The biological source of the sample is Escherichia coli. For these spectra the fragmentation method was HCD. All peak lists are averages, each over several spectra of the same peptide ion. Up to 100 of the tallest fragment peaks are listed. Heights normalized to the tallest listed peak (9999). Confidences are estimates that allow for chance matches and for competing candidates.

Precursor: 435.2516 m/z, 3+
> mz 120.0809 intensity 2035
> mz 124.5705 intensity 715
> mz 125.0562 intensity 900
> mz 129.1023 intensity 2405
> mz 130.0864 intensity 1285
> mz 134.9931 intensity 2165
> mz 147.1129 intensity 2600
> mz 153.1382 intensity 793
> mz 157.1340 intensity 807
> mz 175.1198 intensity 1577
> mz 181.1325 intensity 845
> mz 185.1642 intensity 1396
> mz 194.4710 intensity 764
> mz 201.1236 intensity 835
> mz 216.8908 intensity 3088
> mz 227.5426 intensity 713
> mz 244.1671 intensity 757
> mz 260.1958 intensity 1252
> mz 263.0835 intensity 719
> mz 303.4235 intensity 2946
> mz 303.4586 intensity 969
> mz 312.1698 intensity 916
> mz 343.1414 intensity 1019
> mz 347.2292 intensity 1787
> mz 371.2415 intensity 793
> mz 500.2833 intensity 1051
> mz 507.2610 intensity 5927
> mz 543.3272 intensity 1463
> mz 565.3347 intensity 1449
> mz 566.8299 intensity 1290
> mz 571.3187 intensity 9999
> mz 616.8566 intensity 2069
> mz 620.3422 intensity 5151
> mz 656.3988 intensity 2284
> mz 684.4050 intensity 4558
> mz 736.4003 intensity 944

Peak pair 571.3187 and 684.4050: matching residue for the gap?
Gap 113.0863: leucine or isoleucine (L/I), residue mass 113.0841.

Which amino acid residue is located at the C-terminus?
Lysine, i.e. K.

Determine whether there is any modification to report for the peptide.
Yes, the peptide bears carbamidomethylation on C8.

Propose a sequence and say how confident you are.
ATRLEILC[+57.0215]SLK
Probability correct: 0.99
Could also be: -

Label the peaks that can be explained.
b5 = 571.3187, y4 = 507.2610, y5 = 620.3422, b6 = 684.4050, y1 = 147.1129, y1-18 = 129.1023, y10(2+) = 616.8566, y3 = 347.2292, a5 = 543.3272, y1-17 = 130.0864, y2 = 260.1958, int. TRLE = 500.2833, b3-17 = 312.1698, int. SL = 201.1236, int. TRL = 371.2415